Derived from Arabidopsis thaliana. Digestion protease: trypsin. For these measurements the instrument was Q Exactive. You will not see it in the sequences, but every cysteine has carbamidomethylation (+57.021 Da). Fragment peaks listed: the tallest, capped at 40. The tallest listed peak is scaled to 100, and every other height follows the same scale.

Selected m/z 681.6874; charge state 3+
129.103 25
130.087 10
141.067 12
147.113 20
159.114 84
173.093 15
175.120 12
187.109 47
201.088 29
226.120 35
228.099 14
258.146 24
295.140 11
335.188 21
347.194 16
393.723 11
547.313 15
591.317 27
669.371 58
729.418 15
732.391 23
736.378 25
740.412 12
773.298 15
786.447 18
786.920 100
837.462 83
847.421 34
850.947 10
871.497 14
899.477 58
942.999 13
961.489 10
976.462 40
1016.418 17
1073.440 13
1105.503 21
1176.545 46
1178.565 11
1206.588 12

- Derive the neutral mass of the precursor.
  In daltons, 2042.040, from (m/z − 1.00728) × 3.

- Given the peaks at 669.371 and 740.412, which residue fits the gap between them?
  That is a gap of 71.041, so it matches alanine (A) (residue mass 71.037).

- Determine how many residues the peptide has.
  Residue count: 19.

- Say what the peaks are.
  y1 175.120, y6 669.371, y6^2 335.188, y7 740.412, y8 837.462, y14^2 786.920, y15^2 850.947, y16^2 899.477, y17^2 942.999, b11 1206.588, b14^2 736.378, b2-H2O 141.067, b3-H2O 228.099, PQ internal 226.120

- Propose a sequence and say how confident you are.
  1) GTSPQPRPQQEPAPSNPVR, 0.99

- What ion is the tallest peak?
  The annotation at m/z 786.920 is y14^2, which stands for the last 14 residues (PRPQQEPAPSNPVR), charge 2+.